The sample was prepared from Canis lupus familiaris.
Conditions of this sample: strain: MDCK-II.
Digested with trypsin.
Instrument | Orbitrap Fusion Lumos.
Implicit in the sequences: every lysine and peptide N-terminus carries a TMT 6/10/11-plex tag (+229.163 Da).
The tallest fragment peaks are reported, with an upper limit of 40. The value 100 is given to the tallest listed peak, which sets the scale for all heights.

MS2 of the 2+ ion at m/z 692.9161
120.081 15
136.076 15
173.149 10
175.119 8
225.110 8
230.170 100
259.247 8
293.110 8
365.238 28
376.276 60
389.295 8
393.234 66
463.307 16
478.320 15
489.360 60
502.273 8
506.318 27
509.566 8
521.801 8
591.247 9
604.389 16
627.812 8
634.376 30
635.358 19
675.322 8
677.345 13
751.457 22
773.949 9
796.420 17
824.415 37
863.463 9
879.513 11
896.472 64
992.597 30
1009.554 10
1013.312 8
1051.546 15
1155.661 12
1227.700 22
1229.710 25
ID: YLQFDIK
Probability: 0.99
Mods: only the fixed ones
Molecular formula: C61[13C]8H107N11[15N]2O16
Monoisotopic mass: 1383.8168 Da
Explained intensity: 66%
Backbone bonds with an ion: 6 of 6
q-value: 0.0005
Protein: Ankyrin repeat and IBR domain-containing protein 1 (ANKIB1, A0A8C0N5U4)
Location: 405-411
Organism: Canis lupus
Precursor neutral mass: 1383.818 Da
Assigned peaks:
230.170: intact tag
393.234: b(1)
896.472: b(5)
489.360: y(2)
376.276: y(1)
634.376: b(3)
992.597: y(6)
365.238: a(1)
506.318: b(2)
751.457: y(4)
604.389: y(3)
136.076: imm. Y
120.081: imm. F
478.320: a(2)
879.513: y(5)
1009.554: b(6)